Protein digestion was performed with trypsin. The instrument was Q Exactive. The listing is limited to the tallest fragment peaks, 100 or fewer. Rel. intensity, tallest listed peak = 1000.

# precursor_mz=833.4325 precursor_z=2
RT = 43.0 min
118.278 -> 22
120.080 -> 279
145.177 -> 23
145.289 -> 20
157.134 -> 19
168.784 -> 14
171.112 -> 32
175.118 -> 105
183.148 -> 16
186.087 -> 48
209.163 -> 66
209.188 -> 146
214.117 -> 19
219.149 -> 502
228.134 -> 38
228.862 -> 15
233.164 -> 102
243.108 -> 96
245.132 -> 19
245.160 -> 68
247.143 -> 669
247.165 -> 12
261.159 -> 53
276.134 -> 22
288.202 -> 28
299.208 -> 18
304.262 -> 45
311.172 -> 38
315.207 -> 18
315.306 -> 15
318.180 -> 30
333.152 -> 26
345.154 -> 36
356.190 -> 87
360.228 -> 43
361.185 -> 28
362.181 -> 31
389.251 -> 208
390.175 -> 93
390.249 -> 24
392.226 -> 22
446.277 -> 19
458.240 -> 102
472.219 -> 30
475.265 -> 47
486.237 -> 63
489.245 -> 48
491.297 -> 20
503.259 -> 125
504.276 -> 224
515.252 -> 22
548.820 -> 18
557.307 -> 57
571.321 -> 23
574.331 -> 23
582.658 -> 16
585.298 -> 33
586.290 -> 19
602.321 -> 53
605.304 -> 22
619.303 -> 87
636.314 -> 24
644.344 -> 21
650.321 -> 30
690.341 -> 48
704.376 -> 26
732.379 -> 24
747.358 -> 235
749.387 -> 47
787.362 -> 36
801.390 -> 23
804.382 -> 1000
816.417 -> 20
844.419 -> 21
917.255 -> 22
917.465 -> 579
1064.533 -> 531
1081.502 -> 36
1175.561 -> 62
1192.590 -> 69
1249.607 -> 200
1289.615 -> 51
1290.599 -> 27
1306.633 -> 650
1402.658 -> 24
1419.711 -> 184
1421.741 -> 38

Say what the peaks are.
175.118 -> y1; 288.202 -> y2; 389.251 -> y3; 504.276 -> y4; 619.303 -> y5; 690.341 -> y6; 747.358 -> y7; 804.382 -> y8; 917.465 -> y9; 1064.533 -> y10; 1192.590 -> y11; 1249.607 -> y12; 1306.633 -> y13; 1419.711 -> y14; 247.143 -> b2; 360.228 -> b3; 602.321 -> b6; 749.387 -> b7; 787.362 -> y8-NH3; 1175.561 -> y11-NH3; 1289.615 -> y13-NH3; 585.298 -> b6-NH3; 219.149 -> a2; 574.331 -> a6; 171.112 -> internal-IG; 186.087 -> internal-GQ; 228.134 -> internal-IGG; 233.164 -> internal-FI-CO; 243.108 -> internal-GGQ; 261.159 -> internal-FI; 276.134 -> internal-QF; 318.180 -> internal-FIG; 333.152 -> internal-GQF; 356.190 -> internal-IGGQ; 390.175 -> internal-GGQF; 120.080 -> Imm-F

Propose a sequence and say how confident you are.
- VFIGGQFLGGADDTIR - very strong